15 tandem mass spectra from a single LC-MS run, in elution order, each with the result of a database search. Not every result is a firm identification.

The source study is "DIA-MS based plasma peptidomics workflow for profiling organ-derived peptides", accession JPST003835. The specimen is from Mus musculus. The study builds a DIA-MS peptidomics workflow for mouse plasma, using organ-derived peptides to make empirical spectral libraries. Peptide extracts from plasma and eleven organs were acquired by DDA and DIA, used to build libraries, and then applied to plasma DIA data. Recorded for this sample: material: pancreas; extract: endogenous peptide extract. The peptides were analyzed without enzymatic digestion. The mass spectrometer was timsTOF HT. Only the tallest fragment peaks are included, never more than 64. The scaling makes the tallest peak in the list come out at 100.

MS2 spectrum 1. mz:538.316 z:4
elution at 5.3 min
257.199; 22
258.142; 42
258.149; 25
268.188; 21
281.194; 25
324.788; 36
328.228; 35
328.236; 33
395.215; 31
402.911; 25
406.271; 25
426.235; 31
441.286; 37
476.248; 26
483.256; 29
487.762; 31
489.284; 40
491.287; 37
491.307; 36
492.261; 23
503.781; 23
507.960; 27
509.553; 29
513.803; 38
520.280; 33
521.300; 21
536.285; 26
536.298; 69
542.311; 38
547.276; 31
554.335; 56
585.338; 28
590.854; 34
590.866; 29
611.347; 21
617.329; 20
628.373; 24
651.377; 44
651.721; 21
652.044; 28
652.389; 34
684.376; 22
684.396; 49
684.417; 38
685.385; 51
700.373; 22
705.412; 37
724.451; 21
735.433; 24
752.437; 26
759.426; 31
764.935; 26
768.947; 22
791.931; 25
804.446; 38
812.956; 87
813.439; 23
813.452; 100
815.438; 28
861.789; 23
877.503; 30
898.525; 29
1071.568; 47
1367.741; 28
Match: VVAKKPAEKKPTTEEKKPAA
Probability: 90%
Matched intensity: 24%; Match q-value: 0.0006
Matched peaks: {"y3": 258.142, "y9^2+": 487.762, "y10^2+": 536.285, "y15^3+": 542.311, "y18^3+": 651.377, "y19^3+": 684.396, "y15-NH3^2+": 804.446, "y15^2+": 812.956, "y15^2+ isotope": 813.452, "y10": 1071.568}

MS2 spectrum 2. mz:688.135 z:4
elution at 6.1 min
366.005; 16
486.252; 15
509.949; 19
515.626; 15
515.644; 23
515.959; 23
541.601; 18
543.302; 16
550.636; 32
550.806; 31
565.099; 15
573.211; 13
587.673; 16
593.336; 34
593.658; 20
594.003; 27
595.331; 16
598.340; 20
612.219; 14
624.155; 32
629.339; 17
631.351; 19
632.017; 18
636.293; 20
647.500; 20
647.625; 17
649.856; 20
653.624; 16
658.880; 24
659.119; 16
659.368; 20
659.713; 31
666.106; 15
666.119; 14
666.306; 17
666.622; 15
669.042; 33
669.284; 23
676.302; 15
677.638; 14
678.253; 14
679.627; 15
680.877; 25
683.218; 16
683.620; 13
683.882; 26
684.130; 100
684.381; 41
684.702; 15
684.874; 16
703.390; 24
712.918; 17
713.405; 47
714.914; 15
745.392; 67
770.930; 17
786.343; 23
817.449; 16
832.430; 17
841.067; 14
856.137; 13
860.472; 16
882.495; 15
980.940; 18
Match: VAKQRIRMANEKHSKNITQRGNVA
Probability: 90%
Matched intensity: 23%; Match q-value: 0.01
Matched peaks: {"b14^3+": 550.636, "y10^2+": 550.806, "b15^3+": 593.336, "b16^3+": 631.351, "b17^3+": 669.042, "p-H2O^4+": 683.620, "p-NH3^4+": 683.882, "b12^2+": 713.405, "y7": 745.392, "y22^3+": 860.472}

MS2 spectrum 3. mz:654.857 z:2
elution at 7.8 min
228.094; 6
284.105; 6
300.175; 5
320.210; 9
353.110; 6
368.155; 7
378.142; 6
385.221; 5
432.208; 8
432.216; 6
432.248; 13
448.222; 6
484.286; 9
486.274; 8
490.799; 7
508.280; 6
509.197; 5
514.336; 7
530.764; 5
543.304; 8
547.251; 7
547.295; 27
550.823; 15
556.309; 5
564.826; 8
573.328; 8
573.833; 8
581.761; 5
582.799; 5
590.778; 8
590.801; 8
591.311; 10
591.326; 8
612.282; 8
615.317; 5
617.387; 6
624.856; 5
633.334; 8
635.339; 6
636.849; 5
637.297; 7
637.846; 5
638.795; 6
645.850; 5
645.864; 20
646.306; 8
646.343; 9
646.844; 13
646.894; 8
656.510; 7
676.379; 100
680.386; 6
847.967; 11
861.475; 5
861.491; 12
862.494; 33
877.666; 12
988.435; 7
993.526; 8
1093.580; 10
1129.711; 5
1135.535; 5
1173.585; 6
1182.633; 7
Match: KSTMGKPQRLY
Probability: 90%
Matched intensity: 32%; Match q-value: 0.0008
Matched peaks: {"b4": 448.222, "y9^2+": 547.295, "y10^2+": 590.801, "b6": 633.334, "p-H2O^2+": 645.850, "p-NH3^2+": 646.343, "p-NH3^2+ isotope": 646.844, "y5": 676.379, "y7": 861.491, "y9": 1093.580}

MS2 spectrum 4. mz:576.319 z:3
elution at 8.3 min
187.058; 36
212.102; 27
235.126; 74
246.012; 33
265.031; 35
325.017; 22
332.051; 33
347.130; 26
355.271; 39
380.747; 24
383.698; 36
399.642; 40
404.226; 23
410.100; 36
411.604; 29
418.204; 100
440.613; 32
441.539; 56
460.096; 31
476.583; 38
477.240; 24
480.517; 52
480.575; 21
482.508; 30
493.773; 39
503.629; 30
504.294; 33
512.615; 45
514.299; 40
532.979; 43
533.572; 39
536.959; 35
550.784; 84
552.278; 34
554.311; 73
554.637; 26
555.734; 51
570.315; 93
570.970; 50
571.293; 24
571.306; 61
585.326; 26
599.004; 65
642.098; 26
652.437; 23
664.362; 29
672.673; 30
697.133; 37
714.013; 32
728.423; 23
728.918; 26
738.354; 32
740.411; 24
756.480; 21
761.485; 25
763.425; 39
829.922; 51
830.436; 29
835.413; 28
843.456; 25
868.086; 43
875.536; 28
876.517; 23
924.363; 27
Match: NSAKIIKHPNFNSRT
Probability: 90%
Matched intensity: 18%; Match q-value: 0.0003
Matched peaks: {"y7^2+": 418.204, "y4": 477.240, "b5": 514.299, "y9^2+": 550.784, "p-H2O^3+": 570.315, "y6": 738.354, "y13^2+": 763.425, "y7": 835.413}

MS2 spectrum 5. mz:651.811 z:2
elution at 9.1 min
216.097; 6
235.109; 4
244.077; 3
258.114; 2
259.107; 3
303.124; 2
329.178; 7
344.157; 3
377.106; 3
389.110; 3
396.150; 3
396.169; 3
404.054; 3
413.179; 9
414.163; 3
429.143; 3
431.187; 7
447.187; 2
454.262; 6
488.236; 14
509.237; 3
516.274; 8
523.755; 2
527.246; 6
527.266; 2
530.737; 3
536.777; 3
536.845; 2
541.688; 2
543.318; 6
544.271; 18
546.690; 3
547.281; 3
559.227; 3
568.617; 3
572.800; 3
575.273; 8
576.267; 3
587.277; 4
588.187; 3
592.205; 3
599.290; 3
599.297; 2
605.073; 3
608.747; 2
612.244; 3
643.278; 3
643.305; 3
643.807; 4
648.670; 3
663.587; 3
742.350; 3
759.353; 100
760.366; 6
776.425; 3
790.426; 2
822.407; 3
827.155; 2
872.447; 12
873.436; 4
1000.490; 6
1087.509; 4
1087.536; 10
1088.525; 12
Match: SQSQLPSSPEDK
Probability: 99%
Matched intensity: 60%; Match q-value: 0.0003
Matched peaks: {"b2": 216.097, "b3": 303.124, "internal-QSQ": 344.157, "b4-H2O": 413.179, "b4-NH3": 414.163, "b4": 431.187, "y4": 488.236, "a5": 516.274, "b5-NH3": 527.246, "b5": 544.271, "y5": 575.273, "y11-H2O^2+": 599.290, "p-NH3^2+": 643.305, "p-NH3^2+ isotope": 643.807, "y7": 759.353, "y8": 872.447, "y9": 1000.490, "y10": 1087.536}

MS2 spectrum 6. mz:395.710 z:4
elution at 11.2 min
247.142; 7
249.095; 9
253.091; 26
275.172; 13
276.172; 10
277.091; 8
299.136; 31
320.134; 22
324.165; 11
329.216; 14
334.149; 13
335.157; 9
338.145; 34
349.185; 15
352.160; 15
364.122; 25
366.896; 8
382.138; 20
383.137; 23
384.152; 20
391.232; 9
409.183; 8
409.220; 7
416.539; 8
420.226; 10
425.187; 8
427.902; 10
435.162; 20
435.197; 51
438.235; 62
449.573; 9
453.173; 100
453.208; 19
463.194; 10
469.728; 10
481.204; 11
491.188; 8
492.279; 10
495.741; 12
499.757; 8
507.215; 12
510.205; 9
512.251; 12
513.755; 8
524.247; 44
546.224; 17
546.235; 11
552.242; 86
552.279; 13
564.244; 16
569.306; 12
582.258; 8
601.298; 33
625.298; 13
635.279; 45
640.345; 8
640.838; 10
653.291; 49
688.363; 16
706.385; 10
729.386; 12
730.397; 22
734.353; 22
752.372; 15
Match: VAEHDVTVKYYGKA
Probability: 95%
Matched intensity: 46%; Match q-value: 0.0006
Matched peaks: {"y3": 275.172, "internal-AEH-H2O": 320.134, "internal-AEH": 338.145, "internal-YGK": 349.185, "internal-HDV": 352.160, "internal-EHD": 382.138, "internal-VKY": 391.232, "y4-H2O": 420.226, "y4": 438.235, "internal-AEHD": 453.173, "internal-HDVT": 453.208, "internal-EHDV": 481.204, "internal-TVKY": 492.279, "internal-KYYG": 512.251, "a5": 524.247, "b5": 552.242, "y5": 601.298, "y11^2+": 640.838, "y6": 729.386, "b7-H2O": 734.353}

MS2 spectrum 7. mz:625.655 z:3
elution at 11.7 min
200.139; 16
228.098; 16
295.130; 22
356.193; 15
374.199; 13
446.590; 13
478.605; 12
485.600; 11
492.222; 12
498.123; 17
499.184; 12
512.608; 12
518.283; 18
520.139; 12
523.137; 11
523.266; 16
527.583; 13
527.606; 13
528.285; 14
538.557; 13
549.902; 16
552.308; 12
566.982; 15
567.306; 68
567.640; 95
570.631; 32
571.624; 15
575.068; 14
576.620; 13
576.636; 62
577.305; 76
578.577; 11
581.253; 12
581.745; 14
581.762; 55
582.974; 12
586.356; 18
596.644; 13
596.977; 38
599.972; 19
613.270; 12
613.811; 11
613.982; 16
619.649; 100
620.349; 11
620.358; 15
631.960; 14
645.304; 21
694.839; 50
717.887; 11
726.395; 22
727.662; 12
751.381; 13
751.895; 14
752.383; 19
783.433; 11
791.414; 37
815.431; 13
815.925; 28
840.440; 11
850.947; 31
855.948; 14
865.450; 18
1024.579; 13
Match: SSAKIVKPNGEKPDEFE
Probability: 99%
Matched intensity: 28%; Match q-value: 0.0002
Matched peaks: {"b3-H2O": 228.098, "y2": 295.130, "b4-H2O": 356.193, "b4": 374.199, "y10^2+": 581.253, "b6": 586.356, "y16^3+": 596.644, "p-H2O^3+": 619.649, "b12^2+": 620.358, "y11^2+": 645.304, "y12^2+": 694.839, "b14-NH3^2+": 717.887, "b14^2+": 726.395, "y13^2+": 751.381, "y14^2+": 815.431, "y15^2+": 850.947, "b16-NH3^2+": 855.948}

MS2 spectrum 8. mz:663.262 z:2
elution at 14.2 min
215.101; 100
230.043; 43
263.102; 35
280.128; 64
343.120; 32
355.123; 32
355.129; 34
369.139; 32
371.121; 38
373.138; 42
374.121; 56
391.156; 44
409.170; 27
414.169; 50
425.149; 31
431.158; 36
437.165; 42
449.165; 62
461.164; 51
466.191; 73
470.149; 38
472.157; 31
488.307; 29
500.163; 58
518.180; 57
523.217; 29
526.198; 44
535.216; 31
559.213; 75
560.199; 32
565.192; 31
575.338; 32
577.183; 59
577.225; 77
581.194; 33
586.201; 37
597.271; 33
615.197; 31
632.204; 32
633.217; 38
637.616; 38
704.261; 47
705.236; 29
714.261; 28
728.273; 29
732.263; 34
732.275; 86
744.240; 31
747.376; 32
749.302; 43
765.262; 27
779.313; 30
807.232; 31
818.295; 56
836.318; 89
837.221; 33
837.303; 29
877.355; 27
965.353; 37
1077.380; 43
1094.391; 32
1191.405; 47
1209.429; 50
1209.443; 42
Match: GEFDQGSDEENV
Probability: 90%
Matched intensity: 36%; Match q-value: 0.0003
Matched peaks: {"y2-NH3": 215.101, "internal-EEN-H2O": 355.123, "internal-EEN": 373.138, "internal-DEE": 374.121, "b4-H2O": 431.158, "b4": 449.165, "b5-H2O": 559.213, "b5-NH3": 560.199, "b5": 577.225, "b7-NH3": 704.261, "y7-NH3": 732.263, "y7": 749.302, "b8-H2O": 818.295, "b8": 836.318, "y8": 877.355, "b9": 965.353, "b10-NH3": 1077.380, "b10": 1094.391, "b11-NH3": 1191.405}

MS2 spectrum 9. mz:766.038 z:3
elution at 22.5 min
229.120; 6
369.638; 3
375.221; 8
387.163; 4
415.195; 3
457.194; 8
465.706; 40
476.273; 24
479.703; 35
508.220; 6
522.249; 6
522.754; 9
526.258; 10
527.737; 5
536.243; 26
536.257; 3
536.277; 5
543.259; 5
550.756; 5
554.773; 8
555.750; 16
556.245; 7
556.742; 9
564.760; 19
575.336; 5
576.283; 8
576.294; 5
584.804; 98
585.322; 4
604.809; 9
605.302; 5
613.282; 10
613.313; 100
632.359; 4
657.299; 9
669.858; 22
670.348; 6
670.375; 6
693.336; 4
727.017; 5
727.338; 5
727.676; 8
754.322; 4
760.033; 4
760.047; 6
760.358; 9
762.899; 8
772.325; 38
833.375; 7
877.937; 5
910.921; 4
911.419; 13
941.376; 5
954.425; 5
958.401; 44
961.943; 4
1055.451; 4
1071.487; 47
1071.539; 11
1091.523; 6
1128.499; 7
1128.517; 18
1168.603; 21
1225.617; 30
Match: NGKDQNDWIGPPNNNGVTKEV
Probability: 99%
Matched intensity: 76%; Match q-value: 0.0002
Matched peaks: {"y2-H2O": 229.120, "y3": 375.221, "b4": 415.195, "y4": 476.273, "b8^2+": 479.703, "b9-NH3^2+": 527.737, "b9^2+": 536.243, "y10^2+": 536.277, "b5": 543.259, "b10-H2O^2+": 555.750, "b10-NH3^2+": 556.245, "b10-NH3^2+ isotope": 556.742, "b10^2+": 564.760, "y5": 575.336, "y11-NH3^2+": 576.283, "y11^2+": 584.804, "y12-NH3^2+": 604.809, "b11^2+": 613.282, "y12^2+": 613.313, "y6": 632.359, "b6": 657.299, "y13^2+": 669.858, "b7-H2O": 754.322, "p-H2O^3+": 760.033, "p-NH3^3+": 760.358, "y14^2+": 762.899, "b7": 772.325, "b17^2+": 910.921, "b8-NH3": 941.376, "b8": 958.401, "b9": 1071.487, "y10": 1071.539, "y20^2+": 1091.523, "b10": 1128.499, "y11": 1168.603, "y12": 1225.617}

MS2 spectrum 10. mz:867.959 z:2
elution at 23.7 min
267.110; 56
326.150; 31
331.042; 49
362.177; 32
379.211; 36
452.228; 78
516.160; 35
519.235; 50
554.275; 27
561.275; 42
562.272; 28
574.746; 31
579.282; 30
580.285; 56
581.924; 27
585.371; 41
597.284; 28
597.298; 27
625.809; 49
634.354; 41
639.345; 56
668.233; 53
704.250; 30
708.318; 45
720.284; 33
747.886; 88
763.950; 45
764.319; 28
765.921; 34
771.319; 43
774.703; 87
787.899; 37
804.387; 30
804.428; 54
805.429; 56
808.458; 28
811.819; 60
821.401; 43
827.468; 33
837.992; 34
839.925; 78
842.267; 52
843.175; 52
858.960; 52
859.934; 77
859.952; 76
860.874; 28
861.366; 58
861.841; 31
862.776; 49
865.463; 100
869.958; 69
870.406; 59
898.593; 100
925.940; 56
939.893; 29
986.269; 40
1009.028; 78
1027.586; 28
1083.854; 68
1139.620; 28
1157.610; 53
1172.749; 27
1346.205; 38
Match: QIHEAEISNQPLSRL
Probability: 90%
Matched intensity: 15%; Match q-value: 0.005
Matched peaks: {"b3-NH3": 362.177, "b3": 379.211, "b5-H2O": 561.275, "b5-NH3": 562.272, "b5": 579.282, "y5": 585.371, "b6": 708.318, "b7-NH3": 804.387, "b7": 821.401, "y7": 827.468, "p-H2O^2+": 858.960, "y9": 1027.586, "y10-NH3": 1139.620}

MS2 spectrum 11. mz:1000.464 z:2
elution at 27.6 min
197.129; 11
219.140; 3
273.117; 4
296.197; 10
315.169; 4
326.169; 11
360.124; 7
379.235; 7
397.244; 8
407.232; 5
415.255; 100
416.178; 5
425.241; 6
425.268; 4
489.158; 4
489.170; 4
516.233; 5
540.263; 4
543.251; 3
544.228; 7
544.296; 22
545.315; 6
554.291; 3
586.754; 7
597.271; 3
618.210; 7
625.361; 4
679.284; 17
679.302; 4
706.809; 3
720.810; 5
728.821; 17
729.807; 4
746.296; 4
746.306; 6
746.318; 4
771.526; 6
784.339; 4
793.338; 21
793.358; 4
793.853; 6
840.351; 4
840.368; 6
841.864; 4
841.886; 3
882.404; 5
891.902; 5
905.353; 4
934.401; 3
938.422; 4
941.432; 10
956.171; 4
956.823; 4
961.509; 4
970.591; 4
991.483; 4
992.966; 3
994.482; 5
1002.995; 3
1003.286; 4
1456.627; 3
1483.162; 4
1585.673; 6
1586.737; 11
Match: [Acetyl]-MEGEEKPAQEADVEPVVT
Probability: 90%
Matched intensity: 55%; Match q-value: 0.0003
Matched peaks: {"internal-PV": 197.129, "internal-PVV": 296.197, "b3": 360.124, "y4-H2O": 397.244, "y4": 415.255, "internal-VEPV": 425.241, "b4": 489.170, "y5": 544.296, "b5": 618.210, "y6-H2O": 625.361, "b12^2+": 679.284, "b13^2+": 728.821, "b6": 746.306, "b14-H2O^2+": 784.339, "b14^2+": 793.338, "b15^2+": 841.864, "b16-H2O^2+": 882.404, "b13": 1456.627, "b14": 1585.673}

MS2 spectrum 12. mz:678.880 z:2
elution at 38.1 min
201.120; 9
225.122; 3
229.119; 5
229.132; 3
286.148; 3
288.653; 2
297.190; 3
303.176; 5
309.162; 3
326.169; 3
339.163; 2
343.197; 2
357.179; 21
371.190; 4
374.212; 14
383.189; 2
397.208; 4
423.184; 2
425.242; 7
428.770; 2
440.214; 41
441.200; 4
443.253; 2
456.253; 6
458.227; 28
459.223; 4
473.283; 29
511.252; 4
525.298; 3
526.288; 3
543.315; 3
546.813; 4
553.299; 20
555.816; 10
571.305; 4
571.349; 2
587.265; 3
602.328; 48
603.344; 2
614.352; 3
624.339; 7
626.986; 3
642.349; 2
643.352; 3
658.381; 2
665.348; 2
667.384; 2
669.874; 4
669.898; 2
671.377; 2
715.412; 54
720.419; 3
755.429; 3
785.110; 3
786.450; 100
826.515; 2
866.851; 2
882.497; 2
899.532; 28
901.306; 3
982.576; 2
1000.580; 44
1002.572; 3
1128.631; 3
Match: DLQTLALEVARQ
Probability: 99%
Matched intensity: 83%; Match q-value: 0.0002
Matched peaks: {"a2": 201.120, "b2": 229.119, "y2-NH3": 286.148, "y2": 303.176, "b3-H2O": 339.163, "internal-LQT": 343.197, "b3": 357.179, "y3": 374.212, "b4-H2O": 440.214, "b4-NH3": 441.200, "y4-NH3": 456.253, "b4": 458.227, "y4": 473.283, "a5": 543.315, "b5-H2O": 553.299, "y10-H2O^2+": 555.816, "b5": 571.305, "y5": 602.328, "a6": 614.352, "b6-H2O": 624.339, "b6": 642.349, "p-H2O^2+": 669.874, "y6": 715.412, "b7": 755.429, "y7": 786.450, "y8-NH3": 882.497, "y8": 899.532, "y9-H2O": 982.576, "y9": 1000.580, "y10": 1128.631}

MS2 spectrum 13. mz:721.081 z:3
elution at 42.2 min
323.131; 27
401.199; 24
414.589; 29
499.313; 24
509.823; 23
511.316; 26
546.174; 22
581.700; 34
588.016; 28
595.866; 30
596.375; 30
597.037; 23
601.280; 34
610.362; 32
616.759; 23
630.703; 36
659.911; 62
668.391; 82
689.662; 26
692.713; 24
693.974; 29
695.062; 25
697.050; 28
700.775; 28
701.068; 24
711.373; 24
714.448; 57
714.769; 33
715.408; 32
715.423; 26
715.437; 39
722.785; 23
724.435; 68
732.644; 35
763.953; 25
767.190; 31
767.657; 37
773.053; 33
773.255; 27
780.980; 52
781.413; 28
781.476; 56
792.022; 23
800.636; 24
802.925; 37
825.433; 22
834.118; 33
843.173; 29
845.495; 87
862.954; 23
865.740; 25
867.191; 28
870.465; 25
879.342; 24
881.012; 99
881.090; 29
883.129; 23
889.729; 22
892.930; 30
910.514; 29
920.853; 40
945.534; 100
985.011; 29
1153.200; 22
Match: SAIEAELEKVAHQLQALRR-[Amidated]
Probability: 90%
Matched intensity: 34%; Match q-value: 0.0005
Matched peaks: {"b4": 401.199, "y10^2+": 595.866, "b6": 601.280, "y11^2+": 659.911, "y17^3+": 668.391, "p-NH3^3+": 715.408, "y12-H2O^2+": 715.423, "y12^2+": 724.435, "y13^2+": 780.980, "y13^2+ isotope": 781.476, "y14^2+": 845.495, "y15^2+": 881.012, "y16^2+": 945.534}

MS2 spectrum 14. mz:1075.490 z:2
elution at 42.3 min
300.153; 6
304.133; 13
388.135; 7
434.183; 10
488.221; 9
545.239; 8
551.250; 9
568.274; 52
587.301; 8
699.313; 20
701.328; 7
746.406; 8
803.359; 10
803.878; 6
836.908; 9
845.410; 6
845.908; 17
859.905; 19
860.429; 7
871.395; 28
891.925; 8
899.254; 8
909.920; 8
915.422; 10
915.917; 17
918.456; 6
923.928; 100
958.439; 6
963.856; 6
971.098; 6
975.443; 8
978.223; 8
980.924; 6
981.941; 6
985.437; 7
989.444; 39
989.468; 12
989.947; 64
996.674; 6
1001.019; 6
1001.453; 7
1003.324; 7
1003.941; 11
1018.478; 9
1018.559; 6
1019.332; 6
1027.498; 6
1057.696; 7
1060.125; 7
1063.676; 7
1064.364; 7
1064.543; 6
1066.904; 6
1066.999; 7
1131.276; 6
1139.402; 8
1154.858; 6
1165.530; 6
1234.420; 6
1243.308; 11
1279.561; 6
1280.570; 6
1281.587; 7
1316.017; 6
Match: M[Oxidation]SQTVGHLDFFPNGGIEMPG
Probability: 90%
Matched intensity: 51%; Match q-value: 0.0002
Matched peaks: {"internal-GIE": 300.153, "y3": 304.133, "b5-H2O": 545.239, "internal-PNGGIE": 568.274, "y9": 871.395, "b17-NH3^2+": 915.422, "b17-NH3^2+ isotope": 915.917, "b17^2+": 923.928, "y18^2+": 958.439, "b18-NH3^2+": 980.924, "b9": 985.437, "b18^2+": 989.444, "b18^2+ isotope": 989.947, "y10-NH3": 1001.453, "y10": 1018.478, "y11": 1165.530, "b11": 1279.561, "y12": 1280.570}

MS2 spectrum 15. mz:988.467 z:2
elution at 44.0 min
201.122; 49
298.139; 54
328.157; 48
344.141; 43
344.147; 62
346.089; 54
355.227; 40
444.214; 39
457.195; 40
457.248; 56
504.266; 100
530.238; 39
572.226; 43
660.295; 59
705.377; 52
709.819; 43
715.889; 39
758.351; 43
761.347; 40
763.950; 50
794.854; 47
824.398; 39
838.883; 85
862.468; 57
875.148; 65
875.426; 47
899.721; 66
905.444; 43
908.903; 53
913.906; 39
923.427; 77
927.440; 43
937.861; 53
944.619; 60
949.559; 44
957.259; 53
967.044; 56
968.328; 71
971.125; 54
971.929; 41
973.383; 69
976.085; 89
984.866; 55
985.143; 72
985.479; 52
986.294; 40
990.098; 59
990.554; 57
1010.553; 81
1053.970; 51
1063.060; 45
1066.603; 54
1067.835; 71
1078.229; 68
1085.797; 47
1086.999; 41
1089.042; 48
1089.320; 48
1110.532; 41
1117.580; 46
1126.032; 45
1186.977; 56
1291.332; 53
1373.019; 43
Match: DIDLSDVELDDLEKDEL
Probability: 60%
Not ruled out: something else (40%)
Matched peaks: {"a2": 201.122, "b3": 344.147, "y4": 504.266, "b7": 758.351, "b16-H2O^2+": 913.906}